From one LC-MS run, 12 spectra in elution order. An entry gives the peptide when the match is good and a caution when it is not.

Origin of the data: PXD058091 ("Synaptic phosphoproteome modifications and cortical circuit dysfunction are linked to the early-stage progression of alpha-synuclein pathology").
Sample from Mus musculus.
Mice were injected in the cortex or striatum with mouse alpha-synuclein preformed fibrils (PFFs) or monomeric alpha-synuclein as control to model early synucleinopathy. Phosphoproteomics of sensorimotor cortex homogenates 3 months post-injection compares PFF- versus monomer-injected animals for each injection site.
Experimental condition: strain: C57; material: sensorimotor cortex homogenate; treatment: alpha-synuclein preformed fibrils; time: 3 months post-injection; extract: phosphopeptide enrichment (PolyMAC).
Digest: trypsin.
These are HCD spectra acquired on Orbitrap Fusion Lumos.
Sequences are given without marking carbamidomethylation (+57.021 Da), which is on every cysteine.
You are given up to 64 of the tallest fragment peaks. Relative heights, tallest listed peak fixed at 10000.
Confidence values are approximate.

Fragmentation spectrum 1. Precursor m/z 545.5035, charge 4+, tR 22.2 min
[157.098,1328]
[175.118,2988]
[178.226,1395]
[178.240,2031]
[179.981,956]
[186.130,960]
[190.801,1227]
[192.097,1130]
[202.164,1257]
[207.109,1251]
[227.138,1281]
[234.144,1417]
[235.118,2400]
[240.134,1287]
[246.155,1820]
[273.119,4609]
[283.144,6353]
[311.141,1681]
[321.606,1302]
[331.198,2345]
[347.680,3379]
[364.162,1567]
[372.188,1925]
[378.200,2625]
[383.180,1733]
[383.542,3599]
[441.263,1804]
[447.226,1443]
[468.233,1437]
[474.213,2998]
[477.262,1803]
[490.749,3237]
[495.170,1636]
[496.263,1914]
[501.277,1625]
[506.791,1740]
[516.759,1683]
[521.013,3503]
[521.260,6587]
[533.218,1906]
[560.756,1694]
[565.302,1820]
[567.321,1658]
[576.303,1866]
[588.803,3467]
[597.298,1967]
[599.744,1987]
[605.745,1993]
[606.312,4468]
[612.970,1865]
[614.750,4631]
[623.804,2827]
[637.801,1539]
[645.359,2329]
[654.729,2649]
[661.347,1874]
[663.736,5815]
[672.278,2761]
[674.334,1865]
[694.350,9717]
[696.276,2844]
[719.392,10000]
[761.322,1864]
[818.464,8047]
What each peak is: 234.144 y(2)+, 331.198 y(3)+, 597.298 y(5)+, 694.350 y(6)+, 347.680 y(6)++, 157.098 y(3)-H2O++, 565.302 y(11)-H3PO4++, 637.801 b(12)-H3PO4++, 521.013 p-H3PO4++++, 521.260 p-H3PO4++++ isotope
Assignment: VRANS(+79.97)KSEGS(+79.97)PVLPHEPSK
Certainty: 45%
Not ruled out: VRANSKS(+79.97)EGS(+79.97)PVLPHEPSK (45%)
Source protein: Traf2 and NCK-interacting protein kinase (Tnik, P83510)
Probable second peptide in the scan: SGQVLEVSGSK [z=2] - 273.119 b(3)+, 372.188 b(4)+, 378.200 y(4)+, 606.312 y(6)+, 719.392 y(7)+, 818.464 y(8)+

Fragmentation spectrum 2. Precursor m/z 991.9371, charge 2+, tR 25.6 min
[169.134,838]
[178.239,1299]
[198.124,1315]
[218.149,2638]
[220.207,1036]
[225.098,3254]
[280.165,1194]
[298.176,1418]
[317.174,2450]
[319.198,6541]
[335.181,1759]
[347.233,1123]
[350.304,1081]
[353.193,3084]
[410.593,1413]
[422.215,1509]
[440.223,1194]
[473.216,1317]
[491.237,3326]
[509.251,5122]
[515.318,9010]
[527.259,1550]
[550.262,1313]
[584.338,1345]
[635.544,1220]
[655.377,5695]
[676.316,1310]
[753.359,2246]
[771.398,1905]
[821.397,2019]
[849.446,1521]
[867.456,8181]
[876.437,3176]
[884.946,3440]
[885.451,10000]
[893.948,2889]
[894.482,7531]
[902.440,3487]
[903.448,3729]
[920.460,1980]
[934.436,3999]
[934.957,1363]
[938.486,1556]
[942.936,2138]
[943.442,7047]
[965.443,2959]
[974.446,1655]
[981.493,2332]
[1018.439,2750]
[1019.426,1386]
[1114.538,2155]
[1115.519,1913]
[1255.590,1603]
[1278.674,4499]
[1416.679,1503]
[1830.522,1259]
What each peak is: 218.149 y(2)+, 319.198 y(3)+, 515.318 y(5)+, 753.359 y(7)+, 965.443 y(9)+, 353.193 b(3)+, 440.223 b(4)+, 1018.439 b(9)+, 584.338 y(6)-H3PO4+, 655.377 y(7)-H3PO4+, 867.456 y(9)-H3PO4+, 981.493 y(10)-H3PO4+, 1278.674 y(13)-H3PO4+, 198.124 b(2)-H2O+, 335.181 b(3)-H2O+, 422.215 b(4)-H2O+, 509.251 b(5)-H3PO4+, 920.460 b(9)-H3PO4+, 942.936 p-H3PO4++, 225.098 int. SH, 280.165 int. PSL-H2O, 298.176 int. PSL
Assignment: KSHSS(+79.97)PSLNPDAS(+79.97)PVTAK
Certainty: 95%
Source protein: PH and SEC7 domain-containing protein 3 (Psd3, Q2PFD7); Stretches of unproven order: K1-H3, S5-N9, P10-D11, A12-S13, P14-V15, A17-K18

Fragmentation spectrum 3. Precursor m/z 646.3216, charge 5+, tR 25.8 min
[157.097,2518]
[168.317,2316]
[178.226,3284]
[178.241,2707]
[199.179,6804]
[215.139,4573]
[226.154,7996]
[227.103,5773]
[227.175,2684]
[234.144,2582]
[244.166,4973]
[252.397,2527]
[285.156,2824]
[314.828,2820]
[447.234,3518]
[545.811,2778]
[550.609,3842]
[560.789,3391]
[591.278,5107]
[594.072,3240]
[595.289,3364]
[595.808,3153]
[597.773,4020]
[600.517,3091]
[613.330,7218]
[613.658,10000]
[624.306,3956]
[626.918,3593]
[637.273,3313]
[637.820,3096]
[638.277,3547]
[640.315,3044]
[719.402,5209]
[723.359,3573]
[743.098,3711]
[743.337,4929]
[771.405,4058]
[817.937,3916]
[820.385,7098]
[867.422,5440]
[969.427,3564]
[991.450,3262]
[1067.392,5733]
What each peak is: none made
Assignment: no reliable match

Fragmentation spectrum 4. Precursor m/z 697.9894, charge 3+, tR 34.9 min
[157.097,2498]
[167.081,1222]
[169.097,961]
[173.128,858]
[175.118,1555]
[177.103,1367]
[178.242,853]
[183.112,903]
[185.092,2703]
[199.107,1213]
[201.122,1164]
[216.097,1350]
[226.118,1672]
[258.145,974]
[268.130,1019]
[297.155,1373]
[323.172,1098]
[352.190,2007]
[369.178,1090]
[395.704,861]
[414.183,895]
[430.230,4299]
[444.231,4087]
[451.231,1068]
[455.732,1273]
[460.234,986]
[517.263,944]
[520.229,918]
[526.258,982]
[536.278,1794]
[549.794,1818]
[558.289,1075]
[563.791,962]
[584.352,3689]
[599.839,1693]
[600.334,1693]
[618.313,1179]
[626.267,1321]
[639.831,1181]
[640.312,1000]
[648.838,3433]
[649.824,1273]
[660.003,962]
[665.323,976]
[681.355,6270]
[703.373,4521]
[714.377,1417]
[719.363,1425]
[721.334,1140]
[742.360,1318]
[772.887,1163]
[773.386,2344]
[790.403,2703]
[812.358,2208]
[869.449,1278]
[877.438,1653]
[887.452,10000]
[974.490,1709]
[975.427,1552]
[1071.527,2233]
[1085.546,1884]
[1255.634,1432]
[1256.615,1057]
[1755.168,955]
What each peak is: 175.118 y(1)+, 703.373 y(6)+, 352.190 y(6)++, 790.403 y(7)+, 395.704 y(7)++, 887.452 y(8)+, 444.231 y(8)++, 974.490 y(9)+, 1071.527 y(10)+, 536.278 y(10)++, 1255.634 y(12)+, 773.386 y(7)-NH3+, 869.449 y(8)-H2O+, 626.267 b(7)-H3PO4+, 665.323 p-H3PO4+++, 369.178 int. PSPS
Assignment: MGPSSS(+79.97)PIPSPSPSPTDSKR
Certainty: 55%
Not ruled out: MGPSS(+79.97)SPIPSPSPSPTDSKR (15%); MGPS(+79.97)SSPIPSPSPSPTDSKR (15%)
Source protein: Protein kinase C gamma type (Prkcg, P63318)

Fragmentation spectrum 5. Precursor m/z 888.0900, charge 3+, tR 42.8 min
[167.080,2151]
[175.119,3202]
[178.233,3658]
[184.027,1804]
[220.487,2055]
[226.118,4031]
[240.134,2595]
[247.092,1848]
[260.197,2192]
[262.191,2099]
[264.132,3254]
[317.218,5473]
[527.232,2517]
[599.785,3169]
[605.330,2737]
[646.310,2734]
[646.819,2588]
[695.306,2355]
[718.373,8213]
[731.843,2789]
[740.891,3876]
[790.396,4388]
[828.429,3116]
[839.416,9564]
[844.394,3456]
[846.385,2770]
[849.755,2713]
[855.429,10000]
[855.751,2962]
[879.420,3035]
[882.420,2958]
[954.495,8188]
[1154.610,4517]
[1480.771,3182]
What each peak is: 260.197 y(2)+, 317.218 y(3)+, 718.373 y(7)+, 855.429 y(8)+, 954.495 y(9)+, 1154.610 y(11)+, 1480.771 y(14)+, 740.891 y(14)++, 527.232 b(9)++, 695.306 b(12)-H2O++, 882.420 p-NH3+++, 226.118 int. PQ
Assignment: KS(+79.97)SSSVHLM(+15.99)EPQTTVVHNATDGIK
Certainty: 30%
Not ruled out: KSSSS(+79.97)VHLM(+15.99)EPQTTVVHNATDGIK (20%); KSSS(+79.97)SVHLM(+15.99)EPQTTVVHNATDGIK (20%); KSS(+79.97)SSVHLM(+15.99)EPQTTVVHNATDGIK (15%)
Source protein: Calcium/calmodulin-dependent protein kinase II gamma (Camk2g, A0A286YCB8)

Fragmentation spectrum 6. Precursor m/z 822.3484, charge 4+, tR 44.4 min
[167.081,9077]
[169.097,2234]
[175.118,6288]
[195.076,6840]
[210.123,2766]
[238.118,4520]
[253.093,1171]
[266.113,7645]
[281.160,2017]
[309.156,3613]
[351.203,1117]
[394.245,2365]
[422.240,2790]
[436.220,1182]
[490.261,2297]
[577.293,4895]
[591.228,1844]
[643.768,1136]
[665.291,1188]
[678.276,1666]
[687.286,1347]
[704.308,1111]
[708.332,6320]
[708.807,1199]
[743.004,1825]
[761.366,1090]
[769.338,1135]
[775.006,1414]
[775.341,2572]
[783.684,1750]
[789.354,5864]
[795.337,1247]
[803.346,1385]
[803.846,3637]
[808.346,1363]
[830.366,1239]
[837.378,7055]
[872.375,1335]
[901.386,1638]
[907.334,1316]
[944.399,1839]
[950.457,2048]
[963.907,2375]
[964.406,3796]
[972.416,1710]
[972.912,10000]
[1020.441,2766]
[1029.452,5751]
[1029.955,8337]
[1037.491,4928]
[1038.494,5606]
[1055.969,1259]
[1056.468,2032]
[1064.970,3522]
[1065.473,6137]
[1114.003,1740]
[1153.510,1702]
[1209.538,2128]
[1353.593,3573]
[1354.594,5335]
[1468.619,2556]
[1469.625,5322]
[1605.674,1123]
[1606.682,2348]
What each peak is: none made
Assignment: none found

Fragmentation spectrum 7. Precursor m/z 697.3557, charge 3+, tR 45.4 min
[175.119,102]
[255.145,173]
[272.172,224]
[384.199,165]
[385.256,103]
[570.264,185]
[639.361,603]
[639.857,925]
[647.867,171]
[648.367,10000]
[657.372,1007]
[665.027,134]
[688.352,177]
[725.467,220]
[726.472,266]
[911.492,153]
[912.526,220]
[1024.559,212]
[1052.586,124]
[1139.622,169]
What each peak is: none made
Assignment: unknown

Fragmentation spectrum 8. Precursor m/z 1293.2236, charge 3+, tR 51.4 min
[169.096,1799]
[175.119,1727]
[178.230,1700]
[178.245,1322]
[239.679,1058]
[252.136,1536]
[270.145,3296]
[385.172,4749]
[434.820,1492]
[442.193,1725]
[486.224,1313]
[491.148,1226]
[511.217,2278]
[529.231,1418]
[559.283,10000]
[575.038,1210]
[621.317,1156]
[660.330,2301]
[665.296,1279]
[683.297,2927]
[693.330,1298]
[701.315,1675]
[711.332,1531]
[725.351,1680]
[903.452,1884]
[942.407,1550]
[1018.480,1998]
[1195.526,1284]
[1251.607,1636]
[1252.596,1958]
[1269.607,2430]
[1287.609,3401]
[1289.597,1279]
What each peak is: none made
Assignment: unidentified

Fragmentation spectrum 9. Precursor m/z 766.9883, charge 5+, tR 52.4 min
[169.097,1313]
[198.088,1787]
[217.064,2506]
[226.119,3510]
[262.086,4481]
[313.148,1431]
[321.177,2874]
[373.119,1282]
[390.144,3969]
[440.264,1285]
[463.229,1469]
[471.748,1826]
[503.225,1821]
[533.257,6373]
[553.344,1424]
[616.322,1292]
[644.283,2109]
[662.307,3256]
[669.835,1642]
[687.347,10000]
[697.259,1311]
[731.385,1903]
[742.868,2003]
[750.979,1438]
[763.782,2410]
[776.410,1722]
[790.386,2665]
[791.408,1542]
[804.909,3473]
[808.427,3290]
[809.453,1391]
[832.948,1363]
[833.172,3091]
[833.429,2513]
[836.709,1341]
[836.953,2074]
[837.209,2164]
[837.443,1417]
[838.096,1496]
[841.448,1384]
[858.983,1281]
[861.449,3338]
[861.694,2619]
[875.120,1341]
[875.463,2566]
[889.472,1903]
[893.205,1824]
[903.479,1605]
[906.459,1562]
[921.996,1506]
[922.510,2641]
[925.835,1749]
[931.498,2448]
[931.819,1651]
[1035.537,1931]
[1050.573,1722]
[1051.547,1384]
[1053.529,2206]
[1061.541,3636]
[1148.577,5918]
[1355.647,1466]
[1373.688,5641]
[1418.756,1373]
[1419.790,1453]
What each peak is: 321.177 y(3)+, 533.257 y(5)+, 662.307 y(6)+, 790.386 y(7)+, 903.479 y(8)+, 1061.541 y(10)+, 1148.577 y(11)+, 1373.688 y(13)+, 687.347 y(13)++, 808.427 y(22)+++, 837.443 y(23)+++, 875.120 y(24)+++, 262.086 b(2)+, 390.144 b(3)+, 503.225 b(4)+, 616.322 b(5)+, 644.283 y(6)-H2O+, 742.868 y(14)-NH3++, 198.088 b(2)-CH4SO+, 373.119 b(3)-NH3+, 841.448 b(7)-H2O+, 471.748 b(8)-H3PO4++, 169.097 int. PA, 226.119 int. PQ, 313.148 int. SPQ
Assignment: M(+15.99)NQLLSRT(+79.97)PALSPQRPLTTQQPQSGTLKEPDSSK
Certainty: 50%
Not ruled out: M(+15.99)NQLLSRTPALS(+79.97)PQRPLTTQQPQSGTLKEPDSSK (20%); M(+15.99)NQLLS(+79.97)RTPALSPQRPLTTQQPQSGTLKEPDSSK (15%)
Source protein: Synapsin-2 (Syn2, Q64332)

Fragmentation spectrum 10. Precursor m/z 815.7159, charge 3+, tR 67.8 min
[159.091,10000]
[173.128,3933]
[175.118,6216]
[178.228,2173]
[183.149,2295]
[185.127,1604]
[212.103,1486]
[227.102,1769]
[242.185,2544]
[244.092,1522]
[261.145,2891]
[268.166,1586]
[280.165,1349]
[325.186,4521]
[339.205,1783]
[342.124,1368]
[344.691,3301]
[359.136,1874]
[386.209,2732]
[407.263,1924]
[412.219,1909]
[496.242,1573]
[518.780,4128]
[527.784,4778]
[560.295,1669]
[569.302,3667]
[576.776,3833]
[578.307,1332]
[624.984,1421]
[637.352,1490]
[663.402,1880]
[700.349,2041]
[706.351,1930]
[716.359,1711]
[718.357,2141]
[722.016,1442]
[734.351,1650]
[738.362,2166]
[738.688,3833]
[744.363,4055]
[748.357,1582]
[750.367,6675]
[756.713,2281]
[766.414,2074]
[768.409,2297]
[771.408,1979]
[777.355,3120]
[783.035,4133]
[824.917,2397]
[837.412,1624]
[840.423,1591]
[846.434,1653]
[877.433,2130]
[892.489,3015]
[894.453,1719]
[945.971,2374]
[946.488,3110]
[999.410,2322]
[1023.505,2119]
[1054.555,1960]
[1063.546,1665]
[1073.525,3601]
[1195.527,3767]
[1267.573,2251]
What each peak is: none made
Assignment: no reliable match

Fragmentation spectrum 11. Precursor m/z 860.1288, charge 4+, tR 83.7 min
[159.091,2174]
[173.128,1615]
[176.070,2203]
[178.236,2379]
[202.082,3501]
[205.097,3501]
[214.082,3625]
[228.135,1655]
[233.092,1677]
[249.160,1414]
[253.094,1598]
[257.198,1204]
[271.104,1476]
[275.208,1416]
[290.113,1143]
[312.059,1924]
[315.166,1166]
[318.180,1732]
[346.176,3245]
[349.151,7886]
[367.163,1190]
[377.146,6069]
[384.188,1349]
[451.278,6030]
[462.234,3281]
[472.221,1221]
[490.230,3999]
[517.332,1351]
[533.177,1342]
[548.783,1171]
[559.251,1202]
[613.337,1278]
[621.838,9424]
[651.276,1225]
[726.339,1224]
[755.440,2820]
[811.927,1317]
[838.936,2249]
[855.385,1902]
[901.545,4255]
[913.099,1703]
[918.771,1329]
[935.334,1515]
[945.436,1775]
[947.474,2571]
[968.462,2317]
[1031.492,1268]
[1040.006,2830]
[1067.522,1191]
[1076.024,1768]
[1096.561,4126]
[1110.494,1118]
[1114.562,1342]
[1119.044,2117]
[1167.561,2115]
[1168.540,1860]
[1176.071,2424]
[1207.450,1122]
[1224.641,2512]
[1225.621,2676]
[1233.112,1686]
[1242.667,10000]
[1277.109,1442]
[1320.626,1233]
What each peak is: 275.208 y(2)+, 517.332 y(4)+, 901.545 y(7)+, 451.278 y(7)++, 1242.667 y(10)+, 621.838 y(10)++, 726.339 y(17)+++, 312.059 b(3)+, 257.198 y(2)-H2O+, 838.936 y(14)-H3PO4++, 1040.006 y(17)-H3PO4++, 1119.044 y(19)-H3PO4++, 1176.071 y(20)-H3PO4++, 214.082 b(3)-H3PO4+, 377.146 b(4)-H3PO4+, 490.230 b(5)-H3PO4+, 202.082 int. NS, 228.135 int. LN, 315.166 int. LNS, 533.177 int. HS(+79.97)LD, 159.091 Imm-W
Assignment: SGS(+79.97)YLNSSINSAWSEHS(+79.97)LDPEDIRDELKK
Certainty: 35%
Not ruled out: S(+79.97)GSYLNSSINSAWSEHS(+79.97)LDPEDIRDELKK (35%); SGS(+79.97)YLNSSINSAWS(+79.97)EHSLDPEDIRDELKK (5%); S(+79.97)GSYLNSSINSAWS(+79.97)EHSLDPEDIRDELKK (5%)
Source protein: Metabotropic glycine receptor (Gpr158, Q8C419)

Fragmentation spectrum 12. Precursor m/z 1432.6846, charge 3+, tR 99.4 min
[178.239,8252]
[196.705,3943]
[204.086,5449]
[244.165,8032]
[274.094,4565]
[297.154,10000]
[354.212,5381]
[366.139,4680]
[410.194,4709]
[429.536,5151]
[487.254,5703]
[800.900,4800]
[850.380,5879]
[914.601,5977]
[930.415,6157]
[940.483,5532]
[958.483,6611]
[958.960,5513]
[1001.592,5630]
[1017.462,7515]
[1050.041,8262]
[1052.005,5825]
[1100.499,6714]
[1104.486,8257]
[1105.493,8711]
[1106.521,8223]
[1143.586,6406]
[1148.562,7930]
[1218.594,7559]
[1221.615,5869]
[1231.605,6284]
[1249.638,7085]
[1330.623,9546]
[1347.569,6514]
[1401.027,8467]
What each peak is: 244.165 y(2)+, 487.254 y(4)+, 930.415 y(8)+, 1017.462 y(9)+, 1104.486 y(10)+, 1330.623 y(12)+, 958.483 b(8)+, 354.212 b(3)-NH3+, 940.483 b(8)-H2O+, 1148.562 b(10)-H2O+, 1249.638 b(11)-H2O+, 297.154 int. PAQ, 1105.493 y(10)+ isotope
Assignment: LRTESIEEHATPNSAPAQWPGVSS(+79.97)LINLLSSAQDEDQPK
Certainty: 20%
Not ruled out: LRTESIEEHATPNSAPAQWPGVS(+79.97)SLINLLSSAQDEDQPK (15%); LRTESIEEHAT(+79.97)PNSAPAQWPGVSSLINLLSSAQDEDQPK (10%); LRTESIEEHATPNS(+79.97)APAQWPGVSSLINLLSSAQDEDQPK (10%)